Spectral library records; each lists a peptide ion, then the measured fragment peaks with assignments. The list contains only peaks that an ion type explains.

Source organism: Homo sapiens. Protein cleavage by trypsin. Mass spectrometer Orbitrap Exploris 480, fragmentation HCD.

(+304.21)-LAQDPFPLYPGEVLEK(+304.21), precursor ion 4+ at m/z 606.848
120.081	15	immonium F
136.076	19	immonium Y
155.082	19	internal-PG
183.149	35	internal-PL-CO
211.144	42	internal-PL
217.134	18	internal-PF-CO
244.093	7	internal-QD
245.129	7	internal-PF
281.680	7	y2-H2O(2+)
284.124	41	internal-PGE
305.215	13	tag ion
374.208	13	internal-PLY
383.193	18	internal-PGEV
390.304	8	a1
418.299	44	b1
451.320	61	y1
489.336	34	b2
538.321	6	y7(2+)
562.352	10	y2-H2O
580.363	60	y2
617.395	20	b3
657.325	8	internal-PLYPGE
693.447	30	y3
732.422	100	b4
792.516	7	y4
948.549	8	a6
976.543	30	b6
1075.633	10	y7
Posterior probability: 0.99

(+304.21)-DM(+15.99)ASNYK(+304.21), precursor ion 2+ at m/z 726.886
305.214	40	tag ion
392.246	57	a1
420.241	73	b1
451.320	50	y1
503.278	19	b2-CH4SO
567.276	9	b2
574.315	21	b3-CH4SO
614.382	32	y2
661.347	22	b4-CH4SO
694.886	100	parent-CH4SO(2+)
775.390	37	b5-CH4SO
815.458	28	y4
839.389	10	b5
886.496	19	y5
938.452	20	b6-CH4SO
969.533	24	y6-CH4SO
Posterior probability: 0.99

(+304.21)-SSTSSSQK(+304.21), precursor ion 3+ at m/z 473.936
147.076	10	internal-SS-CO
157.061	13	internal-SS-H2O
175.071	6	internal-SS
216.098	8	internal-SQ
281.679	12	y2-NH3(2+)
305.214	29	tag ion
392.246	29	b1
451.320	100	y1
461.268	23	b2-H2O
479.278	36	b2
552.331	12	a3
562.315	27	b3-H2O
562.352	33	y2-NH3
579.379	20	y2
580.326	31	b3
639.363	9	a4
649.347	31	b4-H2O
666.410	12	y3
667.358	26	b4
736.378	16	b5-H2O
754.393	8	b5
Posterior probability: 0.99

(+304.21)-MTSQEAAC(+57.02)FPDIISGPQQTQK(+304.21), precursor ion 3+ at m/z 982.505
120.081	86	immonium F
213.087	95	internal-PD
226.119	37	internal-PQ
305.214	20	tag ion
326.171	51	internal-PDI
354.177	17	internal-PQQ
360.155	24	internal-FPD
436.255	35	b1
451.320	79	y1
517.301	16	y6(2+)
537.302	37	b2
562.351	17	y2-NH3
579.378	53	y2
624.334	33	b3
680.426	85	y3
752.393	59	b4
791.458	18	y4-NH3
808.485	36	y4
853.440	13	a5
881.435	82	b5
952.473	75	b6
1023.510	100	b7
1033.596	36	y6
1090.618	44	y7
1155.546	25	a8
1177.650	55	y8
1183.540	61	b8
1290.734	15	y9
1302.615	14	a9
1330.609	27	b9
Posterior probability: 0.99